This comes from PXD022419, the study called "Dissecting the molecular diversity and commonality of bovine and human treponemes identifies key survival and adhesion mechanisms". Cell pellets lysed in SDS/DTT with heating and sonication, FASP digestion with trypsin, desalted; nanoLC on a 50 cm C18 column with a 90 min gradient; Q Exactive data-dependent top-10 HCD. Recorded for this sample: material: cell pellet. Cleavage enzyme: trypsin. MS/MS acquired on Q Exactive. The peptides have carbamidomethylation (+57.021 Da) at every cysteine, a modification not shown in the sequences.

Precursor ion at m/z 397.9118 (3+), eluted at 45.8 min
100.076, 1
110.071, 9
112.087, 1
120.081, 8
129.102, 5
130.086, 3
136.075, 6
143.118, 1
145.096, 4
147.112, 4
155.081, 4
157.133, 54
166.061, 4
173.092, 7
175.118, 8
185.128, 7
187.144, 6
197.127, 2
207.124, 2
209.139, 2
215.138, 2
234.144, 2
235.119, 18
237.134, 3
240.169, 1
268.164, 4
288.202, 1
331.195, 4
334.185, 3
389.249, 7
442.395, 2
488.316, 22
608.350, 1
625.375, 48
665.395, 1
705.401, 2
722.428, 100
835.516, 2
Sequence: AIATLPHVTIR
Est. probability: 0.99
Also possible: none
Modifications: none
Elemental formula: C54H94N16O14
Error: +0.0 ppm
Matched intensity: 87%
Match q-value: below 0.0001
Protein match: Pyridoxal phosphate homeostasis protein (HMPREF9195_00073, A0AA87NU72)
Protein positions: 148-158
Peak assignments: 722.428 (y6); 157.133 (a2); 625.375 (y5); 488.316 (y4); 235.119 (PH internal); 110.071 (Imm-H); 175.118 (y1); 389.249 (y3); 173.092 (AT internal); 185.128 (b2); 187.144 (TL-CO internal); 155.081 (AT-H2O internal); 145.096 (AT-CO internal); 237.134 (HV internal); 334.185 (PHV internal); 207.124 (PH-CO internal); 209.139 (HV-CO internal); 835.516 (y7); 197.127 (TL-H2O internal); 705.401 (y6-NH3); 215.138 (TL internal); 288.202 (y2); 608.350 (y5-NH3); 112.087 (Imm-R-NH3)